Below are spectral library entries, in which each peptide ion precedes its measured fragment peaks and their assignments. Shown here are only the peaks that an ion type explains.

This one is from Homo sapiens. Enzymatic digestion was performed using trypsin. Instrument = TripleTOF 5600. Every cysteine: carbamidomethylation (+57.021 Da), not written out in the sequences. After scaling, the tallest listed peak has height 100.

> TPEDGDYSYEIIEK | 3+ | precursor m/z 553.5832
86.10	50	immonium L/I
129.10	17	y1-H2O
130.09	16	y1-NH3
136.08	100	immonium Y
147.11	22	y1
199.11	14	b2
215.14	17	internal-EI-CO
243.14	12	internal-EI
258.15	18	y2-H2O
265.12	13	internal-YE-CO
276.16	44	y2
293.11	34	internal-YE
389.24	28	y3
406.20	28	internal-YEI
443.18	18	b4
502.33	38	y4
514.18	36	internal-PEDGD
597.22	17	b6-H2O
613.35	17	y5-H2O
615.23	50	b6
631.37	56	y5
760.28	19	b7-H2O
778.28	24	b7
794.43	39	y6
847.30	31	b8-H2O
865.33	25	b8
881.47	13	y7
Assignment confidence: 0.99

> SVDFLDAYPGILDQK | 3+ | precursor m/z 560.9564
84.08	16	immonium K-NH3
86.09	47	immonium L/I
120.08	21	immonium F
129.10	21	y1-H2O
136.08	55	immonium Y
258.15	37	y2-NH3
275.17	29	y2
302.13	31	b3
381.25	18	internal-PGIL
385.72	50	y7++
390.20	26	y3
431.19	15	b4-H2O
496.27	42	internal-PGILD
503.28	39	y4
544.27	22	b5-H2O
659.30	15	b6-H2O
677.32	27	b6
748.34	18	b7
752.41	18	y7-H2O
770.43	100	y7
911.41	21	b8
933.52	21	y8
1008.47	19	b9
Assignment confidence: 0.99

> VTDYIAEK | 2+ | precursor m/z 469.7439
86.10	18	immonium L/I
136.08	18	immonium Y
147.11	26	y1
173.13	26	a2
201.12	50	b2
276.15	16	y2
298.14	13	b3-H2O
347.20	52	y3
380.14	16	internal-TDY
460.74	100	precursor-H2O++
623.33	37	y5
738.36	61	y6
774.35	21	b7-H2O
839.43	34	y7
840.43	36	y7 iso1
Assignment confidence: 0.99

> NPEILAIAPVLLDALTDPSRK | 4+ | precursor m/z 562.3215
86.10	9	immonium L/I
212.10	19	b2
227.10	9	internal-PE
324.11	19	b3-NH3
341.14	28	b3
454.22	38	b4
487.29	100	y4
567.30	28	b5
614.85	14	y11++
621.33	14	b6-NH3
712.90	19	y13++
751.43	25	b7
816.46	24	y7
869.48	9	y8-H2O
887.48	24	y8
1002.52	38	y9
1115.61	64	y10
1228.71	24	y11
Assignment confidence: 0.99